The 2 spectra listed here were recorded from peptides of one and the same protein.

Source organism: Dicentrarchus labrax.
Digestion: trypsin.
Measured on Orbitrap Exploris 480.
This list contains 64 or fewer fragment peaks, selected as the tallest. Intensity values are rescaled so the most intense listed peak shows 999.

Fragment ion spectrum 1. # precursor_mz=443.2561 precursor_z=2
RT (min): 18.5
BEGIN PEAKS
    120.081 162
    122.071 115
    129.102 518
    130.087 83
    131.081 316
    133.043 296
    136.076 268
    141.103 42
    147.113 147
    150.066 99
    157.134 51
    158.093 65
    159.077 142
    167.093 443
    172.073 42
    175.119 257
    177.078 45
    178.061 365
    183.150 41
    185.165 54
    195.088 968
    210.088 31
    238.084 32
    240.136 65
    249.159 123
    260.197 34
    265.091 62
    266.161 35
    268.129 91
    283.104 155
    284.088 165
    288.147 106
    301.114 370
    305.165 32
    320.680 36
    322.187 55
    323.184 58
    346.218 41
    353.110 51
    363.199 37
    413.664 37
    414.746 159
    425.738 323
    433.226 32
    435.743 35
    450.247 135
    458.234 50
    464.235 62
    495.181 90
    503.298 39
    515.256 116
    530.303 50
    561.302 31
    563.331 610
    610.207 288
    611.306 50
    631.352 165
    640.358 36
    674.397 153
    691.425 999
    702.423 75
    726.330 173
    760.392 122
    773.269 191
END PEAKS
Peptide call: GHKLQFR, high
Assigned peaks: imm. F 120.081; y1-17 158.093; a2 167.093; y1 175.119; b2-18 177.078; b2 195.088; internal HK 266.161; y2-17 305.165; y2 322.187; b3 323.184; y5(2+) 346.218; y6(2+) 414.746; y3 450.247; y4 563.331; y5-17 674.397; y5 691.425

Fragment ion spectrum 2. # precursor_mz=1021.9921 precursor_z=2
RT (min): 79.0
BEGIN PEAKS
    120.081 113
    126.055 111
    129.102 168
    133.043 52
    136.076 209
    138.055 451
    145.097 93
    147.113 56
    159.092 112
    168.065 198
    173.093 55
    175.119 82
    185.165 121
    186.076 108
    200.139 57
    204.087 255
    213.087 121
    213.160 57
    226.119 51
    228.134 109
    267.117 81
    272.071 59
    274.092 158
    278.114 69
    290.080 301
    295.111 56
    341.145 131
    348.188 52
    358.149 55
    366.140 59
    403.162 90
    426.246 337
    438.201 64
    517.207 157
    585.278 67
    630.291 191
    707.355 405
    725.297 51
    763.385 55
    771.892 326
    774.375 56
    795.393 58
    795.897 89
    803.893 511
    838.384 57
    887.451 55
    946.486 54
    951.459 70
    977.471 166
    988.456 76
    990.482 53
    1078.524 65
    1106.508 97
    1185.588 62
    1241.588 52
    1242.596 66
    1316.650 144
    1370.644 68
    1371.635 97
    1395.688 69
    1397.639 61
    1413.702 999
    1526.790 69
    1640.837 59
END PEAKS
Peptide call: C(+57.02)Q(+0.98)LNLPPIEGTTYEPPGR, high
Assigned peaks: a1 133.043; imm. Y 136.076; y1 175.119; internal LN-28 200.139; internal LN 228.134; b2-18 272.071; b2 290.080; b3 403.162; y4 426.246; b4 517.207; b5 630.291; y13(2+) 707.355; y9 977.471; y10 1106.508; y12 1316.650; y13-18 1395.688; y13 1413.702; y14 1526.790; y15 1640.837

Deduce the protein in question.
Sushi domain-containing protein (A0A8C4NNZ1).

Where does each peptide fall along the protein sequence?
CQLNLPPIEGTTYEPPGR (271-288), GHKLQFR (970-976).

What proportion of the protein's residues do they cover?
covered=25; length=1129 residues; coverage=2%